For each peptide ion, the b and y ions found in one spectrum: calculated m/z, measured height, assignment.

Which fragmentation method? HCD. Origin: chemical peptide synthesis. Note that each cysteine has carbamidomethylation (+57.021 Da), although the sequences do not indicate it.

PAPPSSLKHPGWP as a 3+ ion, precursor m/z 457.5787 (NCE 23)
1) 116.071 Th, 100 = y1
2) 169.097 Th, 35 = b2
3) 266.150 Th, 2 = b3
4) 302.150 Th, 10 = y2
5) 456.224 Th, 21 = y4
6) 458.256 Th, 56 = b9^2
7) 535.293 Th, 31 = b11^2
8) 537.267 Th, 8 = b6
9) 553.293 Th, 10 = y10^2
10) 593.283 Th, 3 = y5
11) 601.819 Th, 83 = y11^2
12) 628.333 Th, 47 = b12^2
13) 637.338 Th, 18 = y12^2
14) 650.351 Th, 3 = b7
15) 721.378 Th, 4 = y6
16) 778.446 Th, 4 = b8

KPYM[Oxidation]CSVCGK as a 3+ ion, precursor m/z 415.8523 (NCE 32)
1) 147.113 Th, 42 = y1
2) 204.134 Th, 43 = y2
3) 226.155 Th, 22 = b2
4) 268.630 Th, 4 = b4^2
5) 364.165 Th, 100 = y3
6) 389.218 Th, 61 = b3
7) 463.233 Th, 59 = y4
8) 536.254 Th, 15 = b4
9) 550.265 Th, 30 = y5
10) 696.284 Th, 5 = b5
11) 710.296 Th, 17 = y6
12) 783.316 Th, 5 = b6

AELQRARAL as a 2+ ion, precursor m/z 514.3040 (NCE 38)
1) 132.102 Th, 33 = y1
2) 201.087 Th, 100 = b2
3) 203.139 Th, 21 = y2
4) 314.171 Th, 13 = b3
5) 357.722 Th, 44 = y6^2
6) 359.240 Th, 12 = y3
7) 413.238 Th, 34 = b7^2
8) 414.264 Th, 80 = y7^2
9) 430.277 Th, 44 = y4
10) 448.757 Th, 9 = b8^2
11) 478.785 Th, 14 = y8^2
12) 598.331 Th, 14 = b5

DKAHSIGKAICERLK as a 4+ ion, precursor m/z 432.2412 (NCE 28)
1) 147.113 Th, 16 = y1
2) 226.616 Th, 19 = b4^2
3) 244.129 Th, 6 = b2
4) 270.132 Th, 16 = b5^2
5) 326.674 Th, 7 = b6^2
6) 353.189 Th, 8 = y5^2
7) 396.569 Th, 3 = y10^3
8) 409.731 Th, 8 = y6^2
9) 416.298 Th, 4 = y3
10) 419.233 Th, 10 = b8^2
11) 425.580 Th, 34 = y11^3
12) 445.250 Th, 11 = y7^2
13) 452.225 Th, 20 = b4
14) 454.751 Th, 5 = b9^2
15) 471.266 Th, 14 = y12^3
16) 489.589 Th, 12 = b13^3
17) 494.945 Th, 90 = y13^3
18) 509.297 Th, 6 = y8^2
19) 527.284 Th, 11 = b14^3
20) 537.643 Th, 8 = y14^3
21) 537.808 Th, 100 = y9^2
22) 539.257 Th, 8 = b5
23) 545.341 Th, 7 = y4
24) 594.350 Th, 27 = y10^2
25) 637.866 Th, 52 = y11^2
26) 705.371 Th, 23 = y5
27) 706.396 Th, 11 = y12^2
28) 818.455 Th, 6 = y6
29) 889.492 Th, 9 = y7

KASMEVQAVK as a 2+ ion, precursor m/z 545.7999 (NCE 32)
1) 147.113 Th, 45 = y1
2) 200.139 Th, 21 = b2
3) 246.181 Th, 19 = y2
4) 287.171 Th, 4 = b3
5) 317.218 Th, 16 = y3
6) 323.665 Th, 4 = b6^2
7) 387.694 Th, 14 = b7^2
8) 418.212 Th, 3 = b4
9) 423.213 Th, 9 = b8^2
10) 445.277 Th, 14 = y4
11) 544.345 Th, 16 = y5
12) 547.254 Th, 10 = b5
13) 673.388 Th, 19 = y6
14) 774.381 Th, 17 = b7
15) 804.428 Th, 17 = y7
16) 845.419 Th, 37 = b8
17) 891.460 Th, 100 = y8
18) 944.487 Th, 24 = b9
19) 962.498 Th, 94 = y9

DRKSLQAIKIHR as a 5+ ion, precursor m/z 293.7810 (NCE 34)
1) 175.119 Th, 100 = y1
2) 244.135 Th, 6 = b4^2
3) 272.135 Th, 24 = b2
4) 277.182 Th, 16 = y4^2
5) 289.184 Th, 11 = y7^3
6) 300.677 Th, 8 = b5^2
7) 312.178 Th, 39 = y2
8) 333.724 Th, 4 = y5^2
9) 385.240 Th, 43 = b10^3
10) 400.225 Th, 12 = b7^2
11) 400.230 Th, 12 = b3
12) 425.262 Th, 62 = y3
13) 487.262 Th, 7 = b4
14) 553.357 Th, 22 = y4

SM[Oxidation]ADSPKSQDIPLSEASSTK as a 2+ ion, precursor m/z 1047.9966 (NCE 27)
1) 235.075 Th, 10 = b2
2) 248.160 Th, 9 = y2
3) 335.193 Th, 14 = y3
4) 422.225 Th, 13 = y4
5) 493.262 Th, 22 = y5
6) 508.171 Th, 14 = b5
7) 622.304 Th, 12 = y6
8) 709.336 Th, 13 = y7
9) 794.415 Th, 28 = y15^2
10) 837.931 Th, 56 = y16^2
11) 895.444 Th, 8 = y17^2
12) 919.473 Th, 100 = y9
13) 930.963 Th, 18 = y18^2
14) 948.409 Th, 9 = b9
15) 1032.557 Th, 32 = y10
16) 1063.436 Th, 31 = b10
17) 1147.584 Th, 10 = y11
18) 1176.520 Th, 53 = b11
19) 1275.643 Th, 8 = y12
20) 1362.675 Th, 22 = y13
21) 1587.822 Th, 11 = y15
22) 1674.854 Th, 8 = y16

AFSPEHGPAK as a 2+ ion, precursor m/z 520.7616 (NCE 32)
1) 147.113 Th, 14 = y1
2) 218.150 Th, 1 = y2
3) 219.113 Th, 69 = b2
4) 306.145 Th, 18 = b3
5) 315.203 Th, 7 = y3
6) 319.666 Th, 2 = y6^2
7) 335.153 Th, 1 = b6^2
8) 368.193 Th, 66 = y7^2
9) 372.224 Th, 25 = y4
10) 403.198 Th, 4 = b4
11) 411.709 Th, 85 = y8^2
12) 485.243 Th, 14 = y9^2
13) 509.283 Th, 36 = y5
14) 638.326 Th, 12 = y6
15) 669.299 Th, 2 = b6
16) 726.321 Th, 1 = b7
17) 735.378 Th, 100 = y7
18) 822.410 Th, 96 = y8
19) 894.410 Th, 6 = b9
20) 969.479 Th, 4 = y9

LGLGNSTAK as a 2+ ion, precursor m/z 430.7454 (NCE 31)
1) 147.113 Th, 52 = y1
2) 171.113 Th, 32 = b2
3) 218.150 Th, 8 = y2
4) 319.198 Th, 9 = y3
5) 345.693 Th, 3 = y7^2
6) 406.230 Th, 13 = y4
7) 520.273 Th, 28 = y5
8) 577.294 Th, 77 = y6
9) 690.378 Th, 34 = y7
10) 714.378 Th, 7 = b8
11) 747.400 Th, 100 = y8

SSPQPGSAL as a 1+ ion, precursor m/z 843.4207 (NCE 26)
1) 272.124 Th, 1 = b3
2) 290.171 Th, 1 = y3
3) 347.193 Th, 1 = y4
4) 400.183 Th, 4 = b4
5) 444.245 Th, 100 = y5
6) 497.235 Th, 1 = b5
7) 554.257 Th, 1 = b6
8) 572.304 Th, 1 = y6
9) 641.289 Th, 5 = b7
10) 669.357 Th, 39 = y7
11) 712.326 Th, 8 = b8
12) 756.389 Th, 1 = y8

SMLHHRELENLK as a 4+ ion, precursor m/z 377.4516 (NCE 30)
1) 147.113 Th, 58 = y1
2) 219.080 Th, 11 = b2
3) 260.197 Th, 10 = y2
4) 373.208 Th, 2 = y6^2
5) 374.240 Th, 4 = y3
6) 392.548 Th, 76 = y9^3
7) 430.242 Th, 30 = y10^3
8) 451.259 Th, 16 = y7^2
9) 473.922 Th, 18 = y11^3
10) 502.758 Th, 4 = b8^2
11) 503.282 Th, 3 = y4
12) 519.788 Th, 100 = y8^2
13) 567.280 Th, 11 = b9^2
14) 588.318 Th, 66 = y9^2
15) 644.860 Th, 15 = y10^2